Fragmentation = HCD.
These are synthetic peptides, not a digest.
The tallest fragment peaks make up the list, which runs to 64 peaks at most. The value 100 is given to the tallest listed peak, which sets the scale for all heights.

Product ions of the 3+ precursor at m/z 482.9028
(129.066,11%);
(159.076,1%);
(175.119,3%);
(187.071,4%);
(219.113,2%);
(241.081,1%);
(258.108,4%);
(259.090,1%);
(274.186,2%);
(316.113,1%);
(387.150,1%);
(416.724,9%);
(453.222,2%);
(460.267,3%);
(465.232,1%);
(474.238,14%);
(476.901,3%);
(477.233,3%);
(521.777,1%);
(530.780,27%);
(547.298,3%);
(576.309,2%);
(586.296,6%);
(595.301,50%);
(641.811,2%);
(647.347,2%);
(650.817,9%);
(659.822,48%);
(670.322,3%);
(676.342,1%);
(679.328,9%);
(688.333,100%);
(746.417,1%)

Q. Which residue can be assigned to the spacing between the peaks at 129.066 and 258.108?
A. The spacing comes out at 129.042. That corresponds to glutamate (E), residue mass 129.043.

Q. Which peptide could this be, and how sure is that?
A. AGEELDRESWVR (99%)

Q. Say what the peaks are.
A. 129.066 (b2), 159.076 (internal GE-CO), 175.119 (y1), 187.071 (internal GE), 241.081 (internal EE-H2O), 258.108 (b3), 259.090 (internal EE), 274.186 (y2), 316.113 (internal GEE), 387.150 (b4), 416.724 (y6^2+), 460.267 (y3), 465.232 (y7-H2O^2+), 474.238 (y7^2+), 476.901 (prec-H2O^3+), 477.233 (prec-H2O^3+ 13C), 521.777 (y8-H2O^2+), 530.780 (y8^2+), 547.298 (y4), 586.296 (y9-H2O^2+), 595.301 (y9^2+), 650.817 (y10-H2O^2+), 659.822 (y10^2+), 676.342 (y5), 679.328 (y11-H2O^2+), 688.333 (y11^2+)

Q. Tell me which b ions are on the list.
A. b2, b3 and b4.

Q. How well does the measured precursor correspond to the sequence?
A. theoretical_mz=482.9039; error=-2.3 ppm.

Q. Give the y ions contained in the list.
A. y1, y2, y3, y4, y5, y6, y7, y8, y9, y10 and y11.

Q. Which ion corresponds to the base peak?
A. m/z 688.333 = y11^2+; the last 11 residues (GEELDRESWVR), charge 2+.